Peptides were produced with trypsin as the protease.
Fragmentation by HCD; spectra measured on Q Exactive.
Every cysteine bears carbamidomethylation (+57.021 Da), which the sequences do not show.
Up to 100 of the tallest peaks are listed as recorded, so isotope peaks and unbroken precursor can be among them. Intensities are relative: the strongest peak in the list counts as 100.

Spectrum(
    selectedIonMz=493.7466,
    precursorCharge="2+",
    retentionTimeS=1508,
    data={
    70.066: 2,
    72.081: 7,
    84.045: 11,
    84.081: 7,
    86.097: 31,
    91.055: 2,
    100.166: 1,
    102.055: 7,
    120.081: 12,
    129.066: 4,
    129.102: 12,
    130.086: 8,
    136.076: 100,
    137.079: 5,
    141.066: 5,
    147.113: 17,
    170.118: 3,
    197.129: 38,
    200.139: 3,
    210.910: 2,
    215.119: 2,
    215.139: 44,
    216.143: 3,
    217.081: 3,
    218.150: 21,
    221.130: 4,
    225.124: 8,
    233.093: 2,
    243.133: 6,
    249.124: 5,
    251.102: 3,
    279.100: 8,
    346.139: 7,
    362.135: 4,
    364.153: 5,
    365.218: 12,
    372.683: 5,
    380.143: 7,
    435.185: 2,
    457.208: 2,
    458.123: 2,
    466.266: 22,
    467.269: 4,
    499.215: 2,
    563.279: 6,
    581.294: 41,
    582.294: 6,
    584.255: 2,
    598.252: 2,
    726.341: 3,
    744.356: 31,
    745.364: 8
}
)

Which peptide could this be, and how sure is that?
ELYDTFAK (confidence 0.99)

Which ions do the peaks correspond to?
Y immonium at 136.076 | a2 at 215.139 | y5 at 581.294 | L/I immonium at 86.097 | y6 at 744.356 | y4 at 466.266 | y2 at 218.150 | y1 at 147.113 | F immonium at 120.081 | y3 at 365.218 | y1-H2O at 129.102 | E-H2O immonium at 84.045 | int YD at 279.100 | y6 isotope at 745.364 | y1-NH3 at 130.086 | b2-H2O at 225.124 | int DTF-H2O at 346.139 | int YDT at 380.143 | a1 at 102.055 | K-NH3 immonium at 84.081 | y5-H2O at 563.279 | b2 at 243.133 | y5 isotope at 582.294 | int TF at 249.124 | Y immonium isotope at 137.079 | int DTF at 364.153 | y6++ at 372.683 | int YDT-H2O at 362.135 | y4 isotope at 467.269 | int TF-CO at 221.130 | a2 isotope at 216.143 | int YD-CO at 251.102 | int DT at 217.081 | y6-H2O at 726.341 | y2-H2O at 200.139 | int DTFA at 435.185

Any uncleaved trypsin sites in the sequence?
No, none.

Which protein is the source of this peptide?
Uncharacterized protein (ANACAC_01344, B0MCQ2, Anaerostipes caccae), residues 329 to 336.

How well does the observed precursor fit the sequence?
Since the calculated m/z is 493.7451, the error works out to +3.0 ppm.